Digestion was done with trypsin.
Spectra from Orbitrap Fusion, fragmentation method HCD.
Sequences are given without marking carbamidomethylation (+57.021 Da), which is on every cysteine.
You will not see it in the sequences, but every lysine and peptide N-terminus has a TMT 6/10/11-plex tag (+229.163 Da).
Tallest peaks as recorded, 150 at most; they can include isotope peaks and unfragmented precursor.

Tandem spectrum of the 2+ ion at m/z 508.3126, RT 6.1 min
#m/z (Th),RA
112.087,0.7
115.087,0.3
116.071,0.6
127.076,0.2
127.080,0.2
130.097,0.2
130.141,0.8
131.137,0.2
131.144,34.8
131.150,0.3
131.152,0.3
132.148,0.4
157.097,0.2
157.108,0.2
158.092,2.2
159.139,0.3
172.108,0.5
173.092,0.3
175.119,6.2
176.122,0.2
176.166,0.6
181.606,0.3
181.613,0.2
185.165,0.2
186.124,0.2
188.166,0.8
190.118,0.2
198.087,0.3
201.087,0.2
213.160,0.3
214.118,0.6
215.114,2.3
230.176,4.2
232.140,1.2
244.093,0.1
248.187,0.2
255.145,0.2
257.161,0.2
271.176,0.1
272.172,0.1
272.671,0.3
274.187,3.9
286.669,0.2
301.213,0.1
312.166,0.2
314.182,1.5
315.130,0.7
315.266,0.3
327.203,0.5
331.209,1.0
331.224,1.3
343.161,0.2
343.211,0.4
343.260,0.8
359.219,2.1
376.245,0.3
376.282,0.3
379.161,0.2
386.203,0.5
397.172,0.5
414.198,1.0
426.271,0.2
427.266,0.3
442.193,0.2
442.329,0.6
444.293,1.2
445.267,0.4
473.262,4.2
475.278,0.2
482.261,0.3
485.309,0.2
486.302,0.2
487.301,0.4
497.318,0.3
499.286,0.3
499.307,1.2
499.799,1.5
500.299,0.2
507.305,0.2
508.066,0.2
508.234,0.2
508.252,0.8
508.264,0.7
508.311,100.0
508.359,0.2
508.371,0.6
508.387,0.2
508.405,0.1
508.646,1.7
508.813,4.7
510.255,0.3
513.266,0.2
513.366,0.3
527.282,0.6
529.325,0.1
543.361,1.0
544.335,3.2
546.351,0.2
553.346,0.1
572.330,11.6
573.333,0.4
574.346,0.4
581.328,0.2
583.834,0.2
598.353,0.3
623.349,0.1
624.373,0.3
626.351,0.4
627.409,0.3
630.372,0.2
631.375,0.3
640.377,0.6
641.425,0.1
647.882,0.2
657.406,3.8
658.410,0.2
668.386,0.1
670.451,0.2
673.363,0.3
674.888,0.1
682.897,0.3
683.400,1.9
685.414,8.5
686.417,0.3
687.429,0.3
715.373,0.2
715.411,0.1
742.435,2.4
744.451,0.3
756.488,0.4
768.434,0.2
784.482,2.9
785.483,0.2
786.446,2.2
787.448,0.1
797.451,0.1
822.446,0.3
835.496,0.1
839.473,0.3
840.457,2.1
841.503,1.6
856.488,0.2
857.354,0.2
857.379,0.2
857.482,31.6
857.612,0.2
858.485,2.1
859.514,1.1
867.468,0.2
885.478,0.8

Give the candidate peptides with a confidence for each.
ENVIVGR (very likely)

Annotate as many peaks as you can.
508.311 (p++) | 131.144 (reporter ion) | 572.330 (b3+) | 685.414 (b4+) | 175.119 (y1+) | 473.262 (b2+) | 657.406 (y6+) | 544.335 (a3+) | 784.482 (b5+) | 215.114 (y2-NH3+) | 158.092 (y1-NH3+) | 359.219 (b1+) | 841.503 (b6+) | 499.799 (p-NH3++) | 314.182 (y3-NH3+) | 331.224 (a1+) | 444.293 (y4+) | 499.307 (p-H2O++) | 232.140 (y2+) | 331.209 (y3+) | 543.361 (y5+) | 130.141 (reporter ion) | 112.087 (Imm-R-NH3) | 214.118 (internal NV) | 640.377 (y6-NH3+) | 327.203 (internal NVI) | 445.267 (a2+) | 132.148 (reporter ion M+1) | 573.333 (b3+ M+1) | 756.488 (a5+) | 427.266 (y4-NH3+) | 686.417 (b4+ M+1) | 213.160 (internal VI) | 131.150 (reporter ion) | 185.165 (internal VI-CO) | 186.124 (internal NV-CO) | 157.108 (y1-H2O+) | 131.137 (reporter ion) | 658.410 (y6+ M+1) | 426.271 (internal NVIV) | 785.483 (b5+ M+1) | 500.299 (p-NH3++ M+1) | 157.097 (internal VG) | 176.122 (y1+ M+1) | 668.386 (b4-NH3+)